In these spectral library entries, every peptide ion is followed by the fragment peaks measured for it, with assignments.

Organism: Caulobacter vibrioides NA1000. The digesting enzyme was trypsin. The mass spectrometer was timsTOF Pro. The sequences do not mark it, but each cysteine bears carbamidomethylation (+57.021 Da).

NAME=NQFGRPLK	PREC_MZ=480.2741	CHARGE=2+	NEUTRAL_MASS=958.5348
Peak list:
310.118:6
311.106:6
357.253:11 y3
361.195:18 internal FGR
396.269:6
419.733:10
428.249:13
440.246:22
472.231:17
475.258:7
552.345:9
570.372:100 y5
571.336:10
580.353:12
589.345:8
603.303:11 b5
631.350:22
637.312:7
700.409:6 y6-NH3
717.334:19
717.440:78 y6
727.434:24
739.373:8
759.409:19
785.443:9
797.417:7
814.436:7
827.487:48
828.473:16 y7-NH3
845.490:6
845.497:7 y7
855.483:18
866.453:26
883.538:19
884.490:8
907.476:13
924.500:27
925.488:20
942.519:24
959.542:50 prec
Conf.: 0.99

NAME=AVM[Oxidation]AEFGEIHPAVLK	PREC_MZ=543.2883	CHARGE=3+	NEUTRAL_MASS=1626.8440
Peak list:
219.079:15
230.084:14
260.194:17 y2
268.165:13 internal PAV
299.098:14
318.148:26 b3
332.710:13 y6++
348.123:33 internal M[Oxidation]AE
375.229:15
430.305:22 y4
440.222:15
465.253:13
465.585:21
498.277:15
511.248:21
518.255:27
527.356:98 y5
535.277:19
576.289:82
610.333:31
647.327:55
664.415:60 y6
720.376:17 y13-H2O++
729.358:12
775.382:89
777.492:49 y7
784.360:14
844.483:29
873.386:16
890.409:95
900.457:15
963.561:62 y9
989.484:13
1086.529:42
1110.632:100 y10
1111.613:22
1310.708:46 y12
1393.766:21
1459.730:13
1563.871:19
Conf.: 0.99